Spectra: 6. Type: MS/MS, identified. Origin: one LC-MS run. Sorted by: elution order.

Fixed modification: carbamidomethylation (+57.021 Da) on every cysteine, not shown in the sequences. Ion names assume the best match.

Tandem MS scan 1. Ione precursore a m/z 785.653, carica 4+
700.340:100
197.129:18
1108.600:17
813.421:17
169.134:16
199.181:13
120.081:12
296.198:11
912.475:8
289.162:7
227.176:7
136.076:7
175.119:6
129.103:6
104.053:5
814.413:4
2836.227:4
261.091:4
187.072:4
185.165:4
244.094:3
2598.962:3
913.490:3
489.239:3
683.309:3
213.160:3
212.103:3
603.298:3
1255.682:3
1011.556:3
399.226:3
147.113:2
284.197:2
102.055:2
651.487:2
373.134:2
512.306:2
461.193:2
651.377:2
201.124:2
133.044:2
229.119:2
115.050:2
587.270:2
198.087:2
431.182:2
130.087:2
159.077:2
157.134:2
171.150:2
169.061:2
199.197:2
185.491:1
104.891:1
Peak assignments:
175.119 → y_1
289.162 → y_3
489.239 → y_5
700.340 → y_7
813.421 → y_8
1011.556 → y_10
1108.600 → y_11
227.176 → b_2
284.197 → b_3
512.306 → b_5
683.309 → y_7-NH3
199.181 → a_2
115.050 → internal-GG
159.077 → internal-GT
169.061 → internal-EG-H2O
169.134 → internal-PV-CO
185.165 → internal-VI-CO
187.072 → internal-EG
197.129 → internal-PV
201.124 → internal-ID-CO
212.103 → internal-PN
213.160 → internal-VI
229.119 → internal-ID
244.094 → internal-EGG
261.091 → internal-ME
296.198 → internal-PVV
373.134 → internal-EGGE
399.226 → internal-IGID
102.055 → Imm-E
104.053 → Imm-M
133.044 → Imm-C(cam)
Match: IIGIDLGTTNSCVAIMEGGEPVVIPNAEGGR, probability 90%
Formula: C133H223N37O46S2
Source protein: Chaperone protein DnaK (dnaK, A0AA87TFF2)

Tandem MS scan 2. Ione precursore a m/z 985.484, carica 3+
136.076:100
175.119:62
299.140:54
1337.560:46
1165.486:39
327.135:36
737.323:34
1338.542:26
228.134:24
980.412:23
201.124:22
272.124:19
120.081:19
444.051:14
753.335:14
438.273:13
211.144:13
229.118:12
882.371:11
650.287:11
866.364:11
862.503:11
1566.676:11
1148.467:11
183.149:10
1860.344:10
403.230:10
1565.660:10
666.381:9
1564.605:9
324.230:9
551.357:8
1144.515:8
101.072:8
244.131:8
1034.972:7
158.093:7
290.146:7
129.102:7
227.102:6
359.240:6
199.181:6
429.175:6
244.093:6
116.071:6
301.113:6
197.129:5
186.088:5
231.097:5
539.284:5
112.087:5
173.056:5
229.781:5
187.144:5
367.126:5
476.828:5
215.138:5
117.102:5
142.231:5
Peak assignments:
175.119 → y_1
290.146 → y_2
403.230 → y_3
650.287 → y_5
737.323 → y_6
866.364 → y_7
980.412 → y_8
1165.486 → y_10
1337.560 → y_12
327.135 → b_2
158.093 → y_1-NH3
1148.467 → y_10-NH3
299.140 → a_2
173.056 → internal-GD
183.149 → internal-PL-CO
186.088 → internal-QG
187.144 → internal-LT-CO
197.129 → internal-LT-H2O
201.124 → internal-ID-CO
211.144 → internal-PL
215.138 → internal-LT
228.134 → internal-LN
229.118 → internal-ID
244.093 → internal-NE
301.113 → internal-QGD
324.230 → internal-PLL
429.175 → internal-GQNE
438.273 → internal-PLLN
551.357 → internal-PLLNI
666.381 → internal-PLLNID
101.072 → Imm-Q
112.087 → Imm-R-NH3
136.076 → Imm-Y
Match: YYAPLLNIDLTIVQGDGQNESSCLDR, probability 90%
Formula: C127H200N34O45S
Source protein: Glucose/galactose-binding lipoprotein (HMPREF9195_01199, A0AA87NS62)

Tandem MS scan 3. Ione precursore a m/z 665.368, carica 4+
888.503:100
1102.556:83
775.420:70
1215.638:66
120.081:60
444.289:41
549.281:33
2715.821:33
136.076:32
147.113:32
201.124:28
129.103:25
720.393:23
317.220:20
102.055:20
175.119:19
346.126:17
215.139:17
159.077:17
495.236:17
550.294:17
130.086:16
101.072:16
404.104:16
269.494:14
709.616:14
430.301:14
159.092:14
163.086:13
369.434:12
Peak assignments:
147.113 → y_1
317.220 → y_3
430.301 → y_4
775.420 → y_7
888.503 → y_8
1102.556 → b_9
1215.638 → b_10
129.103 → y_1-H2O
130.086 → y_1-NH3
159.077 → internal-TG
201.124 → internal-IS
215.139 → internal-LT
346.126 → internal-SEE
101.072 → Imm-Q
102.055 → Imm-E
Match: RKEM(+15.99)LEDIAILTGGQVISEELGLK, probability 90%
Formula: C115H200N30O39S
Source protein: Chaperonin GroEL (groEL, A0AA87TFM2)

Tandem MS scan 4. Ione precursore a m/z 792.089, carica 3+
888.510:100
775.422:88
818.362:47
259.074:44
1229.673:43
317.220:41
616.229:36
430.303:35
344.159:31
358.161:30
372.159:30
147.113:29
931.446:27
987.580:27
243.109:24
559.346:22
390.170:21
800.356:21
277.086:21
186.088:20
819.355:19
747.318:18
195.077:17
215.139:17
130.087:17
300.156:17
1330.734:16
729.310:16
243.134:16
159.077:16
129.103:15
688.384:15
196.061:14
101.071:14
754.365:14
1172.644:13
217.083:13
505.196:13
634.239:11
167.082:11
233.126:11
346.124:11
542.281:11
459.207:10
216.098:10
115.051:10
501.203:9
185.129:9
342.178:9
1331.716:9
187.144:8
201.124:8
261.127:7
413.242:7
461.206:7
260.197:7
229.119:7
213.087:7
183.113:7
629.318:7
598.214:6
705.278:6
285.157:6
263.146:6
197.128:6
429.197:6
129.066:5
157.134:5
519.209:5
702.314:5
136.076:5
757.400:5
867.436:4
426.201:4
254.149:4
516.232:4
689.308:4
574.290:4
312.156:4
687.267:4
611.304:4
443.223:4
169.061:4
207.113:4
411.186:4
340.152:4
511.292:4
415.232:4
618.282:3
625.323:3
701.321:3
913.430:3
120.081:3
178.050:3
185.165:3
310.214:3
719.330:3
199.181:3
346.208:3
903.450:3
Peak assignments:
147.113 → y_1
260.197 → y_2
317.220 → y_3
430.303 → y_4
559.346 → y_5
688.384 → y_6
775.422 → y_7
888.510 → y_8
987.580 → y_9
1172.644 → y_11
1229.673 → y_12
1330.734 → y_13
277.086 → b_2
390.170 → b_3
519.209 → b_4
634.239 → b_5
747.318 → b_6
818.362 → b_7
931.446 → b_8
129.103 → y_1-H2O
130.087 → y_1-NH3
213.087 → b_2-CH4SO
259.074 → b_2-H2O
372.159 → b_3-H2O
501.203 → b_4-H2O
616.229 → b_5-H2O
729.310 → b_6-H2O
754.365 → b_7-CH4SO
800.356 → b_7-H2O
913.430 → b_8-H2O
719.330 → a_6
903.450 → a_8
115.051 → internal-GG
157.134 → internal-IA-CO
159.077 → internal-TG
183.113 → internal-IS-H2O
185.129 → internal-IA
186.088 → internal-GQ
187.144 → internal-LT-CO
197.128 → internal-LT-H2O
201.124 → internal-IS
215.139 → internal-LT
216.098 → internal-TGG
217.083 → internal-SE
229.119 → internal-DI
243.109 → internal-GGQ
243.134 → internal-LE
261.127 → internal-M(+15.99)L
285.157 → internal-GQV
300.156 → internal-DIA
340.152 → internal-LED-H2O
342.178 → internal-GGQV
344.159 → internal-TGGQ
346.124 → internal-SEE
358.161 → internal-LED
413.242 → internal-DIAI
429.197 → internal-EDIA
459.207 → internal-ISEE
505.196 → internal-M(+15.99)LED
101.071 → Imm-Q
Match: EM(+15.99)LEDIAILTGGQVISEELGLK, probability 99%
Formula: C103H176N24O37S
Source protein: Chaperonin GroEL (groEL, A0AA87TFM2)

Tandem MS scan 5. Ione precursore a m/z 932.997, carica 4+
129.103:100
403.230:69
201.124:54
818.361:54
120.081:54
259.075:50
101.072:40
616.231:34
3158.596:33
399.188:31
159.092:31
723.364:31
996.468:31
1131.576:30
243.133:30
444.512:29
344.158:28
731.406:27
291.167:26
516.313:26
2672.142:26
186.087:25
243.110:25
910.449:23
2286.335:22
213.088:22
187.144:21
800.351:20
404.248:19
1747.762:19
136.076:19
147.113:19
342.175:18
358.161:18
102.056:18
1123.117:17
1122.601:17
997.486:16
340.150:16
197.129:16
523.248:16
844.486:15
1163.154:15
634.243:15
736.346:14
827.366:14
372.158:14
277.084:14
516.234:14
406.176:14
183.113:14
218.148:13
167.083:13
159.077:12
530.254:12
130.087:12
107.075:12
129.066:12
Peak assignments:
147.113 → y_1
218.148 → y_2
403.230 → y_4
516.313 → y_5
731.406 → y_7
844.486 → y_8
277.084 → b_2
634.243 → b_5
818.361 → b_7
129.103 → y_1-H2O
130.087 → y_1-NH3
201.124 → y_2-NH3
213.088 → b_2-CH4SO
259.075 → b_2-H2O
372.158 → b_3-H2O
616.231 → b_5-H2O
800.351 → b_7-H2O
102.056 → a_1
243.110 → internal-GGQ
340.150 → internal-LED-H2O
342.175 → internal-GGQV
344.158 → internal-TGGQ
358.161 → internal-LED
101.072 → Imm-Q
Match: EM(+15.99)LEDIAILTGGQVISEELGLKLETADISQLGQAK, probability 90%
Formula: C161H274N40O58S
Source protein: Chaperonin GroEL (groEL, A0AA87TFM2)

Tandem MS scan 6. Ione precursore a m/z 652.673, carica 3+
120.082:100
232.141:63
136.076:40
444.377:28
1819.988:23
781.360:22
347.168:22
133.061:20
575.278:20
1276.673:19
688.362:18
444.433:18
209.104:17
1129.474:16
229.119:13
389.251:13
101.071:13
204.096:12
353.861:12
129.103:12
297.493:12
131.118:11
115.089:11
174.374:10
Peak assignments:
232.141 → y_2
347.168 → y_3
575.278 → y_5
688.362 → y_6
209.104 → b_2
781.360 → b_7
229.119 → internal-LD
101.071 → Imm-Q
120.082 → Imm-F
Match: AHPDVFNVFLQILDDGR, probability 90%
Formula: C89H134N24O26
Source protein: Chaperone protein ClpB (clpB, A0AA87TF51)

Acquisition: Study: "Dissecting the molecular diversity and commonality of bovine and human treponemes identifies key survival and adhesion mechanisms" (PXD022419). Conditions of this sample: material: cell pellet. Peptides were produced with trypsin as the protease. Data acquired on Q Exactive.